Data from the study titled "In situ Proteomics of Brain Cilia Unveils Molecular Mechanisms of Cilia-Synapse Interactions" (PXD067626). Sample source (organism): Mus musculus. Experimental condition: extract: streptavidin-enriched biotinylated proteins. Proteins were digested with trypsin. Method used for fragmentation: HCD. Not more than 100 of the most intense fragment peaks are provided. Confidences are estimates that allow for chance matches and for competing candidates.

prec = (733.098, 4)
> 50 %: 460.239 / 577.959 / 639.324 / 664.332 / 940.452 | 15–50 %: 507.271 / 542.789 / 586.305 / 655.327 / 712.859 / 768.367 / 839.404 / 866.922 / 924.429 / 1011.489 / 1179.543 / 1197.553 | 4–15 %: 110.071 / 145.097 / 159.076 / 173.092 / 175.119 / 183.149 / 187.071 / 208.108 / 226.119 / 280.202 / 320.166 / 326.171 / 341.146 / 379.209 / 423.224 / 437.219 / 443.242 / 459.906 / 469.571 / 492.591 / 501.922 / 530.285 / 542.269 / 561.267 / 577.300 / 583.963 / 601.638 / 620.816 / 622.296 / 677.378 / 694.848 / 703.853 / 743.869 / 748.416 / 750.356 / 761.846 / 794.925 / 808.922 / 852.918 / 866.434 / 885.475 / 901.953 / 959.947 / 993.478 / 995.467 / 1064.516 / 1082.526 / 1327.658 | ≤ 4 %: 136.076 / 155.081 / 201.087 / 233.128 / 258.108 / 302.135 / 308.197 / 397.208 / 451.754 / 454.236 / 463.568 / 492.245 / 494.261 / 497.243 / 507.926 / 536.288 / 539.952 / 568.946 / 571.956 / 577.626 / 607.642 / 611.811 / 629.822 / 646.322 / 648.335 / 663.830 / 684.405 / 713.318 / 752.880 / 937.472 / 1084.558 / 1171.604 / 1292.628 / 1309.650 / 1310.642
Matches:
* [TMTpro]-ETAAAHQASSS[Phospho]PPIDAATAEPYGFR (low, 60%)
* [TMTpro]-ETAAAHQASS[Phospho]SPPIDAATAEPYGFR (very low, 35%)
Protein's organism: Mus musculus
Assigned peaks (first sequence):
imm(H)	110.07
imm(Y)	136.08
TA-CO internal	145.10
TA-H2O internal	155.08
AS internal	159.08
TA internal	173.09
y1	175.12
DA internal	187.07
AE internal	201.09
DAA internal	258.11
TAE internal	302.14
PPI internal	308.20
y5(2+)	320.17
PID internal	326.17
y3	379.21
PIDA internal	397.21
PPID internal	423.22
b6(2+)	443.24
PPIDA internal	494.26
y9-H2O(2+)	497.24
b7(2+)	507.27
y4	542.27
b8(2+)	542.79
b9-H2O(2+)	577.30
b9(2+)	586.31
b10-H2O(2+)	620.82
y5-NH3	622.30
b10(2+)	629.82
y5	639.32
b11-H3PO4(2+)	664.33
b4	677.38
b12-H3PO4(2+)	712.86
b11(2+)	713.32
y14-H2O(2+)	743.87
b5	748.42
y6-H2O	750.36
y14(2+)	752.88
b12(2+)	761.85
y6	768.37
y7	839.40
b14(2+)	866.92
b6	885.48
b15(2+)	924.43
y8	940.45
b16(2+)	959.95
y9-H2O	993.48
b17(2+)	995.47
y9	1011.49
y10-H2O	1064.52
y10	1082.53
b9	1171.60
y11-H2O	1179.54
y11	1197.55
y12-H2O	1292.63
y12	1310.64
b11-H3PO4	1327.66